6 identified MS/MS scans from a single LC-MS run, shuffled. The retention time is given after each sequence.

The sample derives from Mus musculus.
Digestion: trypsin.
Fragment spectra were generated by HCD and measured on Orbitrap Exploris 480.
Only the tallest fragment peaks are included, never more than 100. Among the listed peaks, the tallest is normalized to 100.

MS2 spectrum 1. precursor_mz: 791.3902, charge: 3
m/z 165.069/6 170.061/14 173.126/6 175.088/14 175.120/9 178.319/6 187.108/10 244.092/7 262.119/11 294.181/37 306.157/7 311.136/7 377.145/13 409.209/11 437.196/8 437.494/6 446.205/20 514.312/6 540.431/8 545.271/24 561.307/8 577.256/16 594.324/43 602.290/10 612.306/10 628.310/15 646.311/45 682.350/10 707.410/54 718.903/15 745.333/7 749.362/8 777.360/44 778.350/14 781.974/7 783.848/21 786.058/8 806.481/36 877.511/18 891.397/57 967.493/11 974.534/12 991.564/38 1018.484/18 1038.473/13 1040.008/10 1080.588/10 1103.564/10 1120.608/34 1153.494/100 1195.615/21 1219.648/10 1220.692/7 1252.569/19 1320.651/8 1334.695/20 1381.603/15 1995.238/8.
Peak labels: y2 294.181, y3 409.209, y5 594.324, y6 707.410, y7 806.481, y8 877.511, y9 991.564, y10 1120.608, y11 1219.648, y12 1334.695, b4 446.205, b5 545.271, b6 646.311, b7 777.360, b8 891.397, b9 1038.473, b10 1153.494, b10 2+ 577.256, b11 1252.569, b12 1381.603, b14 2+ 783.848, b19 2+ 1040.008, y9-NH3 974.534, y10-NH3 1103.564, b6-H2O 628.310, b8-H2O 2+ 437.196, a7 749.362, int(EN) 244.092, int(NF) 262.119, int(NFD) 377.145
Best hit: SRSDVTMNFDVENAVLGKDFK
How sure: 99%
RT: 100.9 min

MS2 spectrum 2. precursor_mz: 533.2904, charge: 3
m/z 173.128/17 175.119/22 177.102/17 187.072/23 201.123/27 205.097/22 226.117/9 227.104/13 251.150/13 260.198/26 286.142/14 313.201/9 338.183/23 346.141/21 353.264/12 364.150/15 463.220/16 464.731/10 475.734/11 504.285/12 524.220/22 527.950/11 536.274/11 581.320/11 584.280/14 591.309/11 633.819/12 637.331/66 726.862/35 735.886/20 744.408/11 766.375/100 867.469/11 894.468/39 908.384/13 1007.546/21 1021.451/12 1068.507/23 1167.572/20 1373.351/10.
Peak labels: y1 175.119, y2 338.183, y5 637.331, y6 766.375, y7 894.468, y8 1007.546, y8 2+ 504.285, b5 591.309, b2-H2O 226.117, b2-NH3 227.104, int(EG) 187.072, int(DTF-H2O) 346.141, int(DTF) 364.150, int(DTFV) 463.220
Best hit: KDTFVLKEGIEYR
How sure: 99%
RT: 67.1 min

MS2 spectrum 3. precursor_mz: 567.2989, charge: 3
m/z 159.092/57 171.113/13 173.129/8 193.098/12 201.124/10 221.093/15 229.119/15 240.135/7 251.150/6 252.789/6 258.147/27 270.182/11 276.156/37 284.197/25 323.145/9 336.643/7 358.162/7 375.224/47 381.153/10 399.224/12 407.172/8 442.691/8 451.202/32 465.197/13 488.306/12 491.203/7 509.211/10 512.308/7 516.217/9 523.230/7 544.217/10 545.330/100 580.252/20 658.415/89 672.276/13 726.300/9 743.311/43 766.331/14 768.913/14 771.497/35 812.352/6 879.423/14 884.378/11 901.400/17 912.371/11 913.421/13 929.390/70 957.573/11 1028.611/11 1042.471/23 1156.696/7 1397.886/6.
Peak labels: y2 276.156, y3 375.224, y4 488.306, y5 545.330, y6 658.415, y7 771.497, y8 957.573, y9 1028.611, y14 2+ 768.913, b2 221.093, b5 544.217, b6 672.276, b6 2+ 336.643, b7 743.311, b8 929.390, b8 2+ 465.197, b9 1042.471, y2-H2O 258.147, b8-NH3 912.371, a2 193.098, a5 516.217, a8 901.400, int(IG) 171.113, int(VE-CO) 201.124, int(VE) 229.119, int(GIV) 270.182, int(IIG) 284.197, int(GHQ) 323.145, int(GEGH) 381.153, int(GIVE) 399.224, imm(W) 159.092
Best hit: YGEGHQAWIIGIVEK
How sure: 99%
RT: 99.7 min

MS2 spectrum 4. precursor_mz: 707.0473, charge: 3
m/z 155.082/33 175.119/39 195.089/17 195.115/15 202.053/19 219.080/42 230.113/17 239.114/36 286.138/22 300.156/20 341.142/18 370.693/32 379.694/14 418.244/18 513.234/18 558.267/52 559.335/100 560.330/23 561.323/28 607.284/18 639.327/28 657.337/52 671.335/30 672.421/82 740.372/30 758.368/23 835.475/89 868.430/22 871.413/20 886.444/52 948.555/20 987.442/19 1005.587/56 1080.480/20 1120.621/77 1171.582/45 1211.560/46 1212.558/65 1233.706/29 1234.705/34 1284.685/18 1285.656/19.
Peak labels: y1 175.119, y5 559.335, y6 672.421, y7 835.475, y7 2+ 418.244, y8 948.555, y9 1005.587, y10 1120.621, y11 1233.706, b2 239.114, b5 558.267, b6 657.337, b7 758.368, b7 2+ 379.694, b8 886.444, b11 1171.582, b6-H2O 639.327, b7-H2O 740.372, b7-H2O 2+ 370.693, b8-H2O 868.430, int(TQ) 230.113, int(LDG) 286.138, y11 iso1 1234.705
Best hit: HTGYVVTQLDGLYLGAQKR
How sure: 99%
RT: 91.5 min

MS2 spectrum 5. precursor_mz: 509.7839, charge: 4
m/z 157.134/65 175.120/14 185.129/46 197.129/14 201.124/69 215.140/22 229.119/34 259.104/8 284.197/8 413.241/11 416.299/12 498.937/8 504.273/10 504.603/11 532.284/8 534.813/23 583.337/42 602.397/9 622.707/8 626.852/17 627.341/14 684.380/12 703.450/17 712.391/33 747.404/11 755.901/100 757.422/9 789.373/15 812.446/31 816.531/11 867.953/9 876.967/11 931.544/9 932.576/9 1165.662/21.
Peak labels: y1 175.120, y3 416.299, y5 602.397, y6 703.450, y7 816.531, y8 931.544, y9 2+ 534.813, y10 1165.662, y10 2+ 583.337, y11 2+ 626.852, y13 2+ 712.391, y14 2+ 755.901, y14 3+ 504.273, y15 2+ 812.446, y16 2+ 876.967, b2 185.129, b3 284.197, b4 413.241, y16-H2O 2+ 867.953, a2 157.134, int(IT-H2O) 197.129, int(LS) 201.124, int(IT) 215.140, int(VE) 229.119, int(SGN) 259.104, y14 3+ iso1 504.603
Best hit: ALVELSGNSPHDITSVLKR
How sure: 99%
RT: 87.6 min

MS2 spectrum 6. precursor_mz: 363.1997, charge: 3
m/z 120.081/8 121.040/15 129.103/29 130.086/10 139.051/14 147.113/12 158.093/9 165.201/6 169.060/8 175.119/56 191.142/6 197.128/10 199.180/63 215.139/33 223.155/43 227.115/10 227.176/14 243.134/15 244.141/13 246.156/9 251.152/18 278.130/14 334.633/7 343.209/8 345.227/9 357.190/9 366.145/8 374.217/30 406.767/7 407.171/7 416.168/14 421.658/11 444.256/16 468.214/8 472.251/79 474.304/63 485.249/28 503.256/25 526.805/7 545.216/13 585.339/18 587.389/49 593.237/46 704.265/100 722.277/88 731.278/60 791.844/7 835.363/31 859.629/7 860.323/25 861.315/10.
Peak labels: y1 175.119, y2 246.156, y3 374.217, y4 503.256, b2 244.141, b3 343.209, b4 472.251, b5 585.339, y1-NH3 158.093, y4-H2O 485.249, b2-NH3 227.115, a4 444.256
Best hit: SRVEIEQAR
How sure: 99%
RT: 30.3 min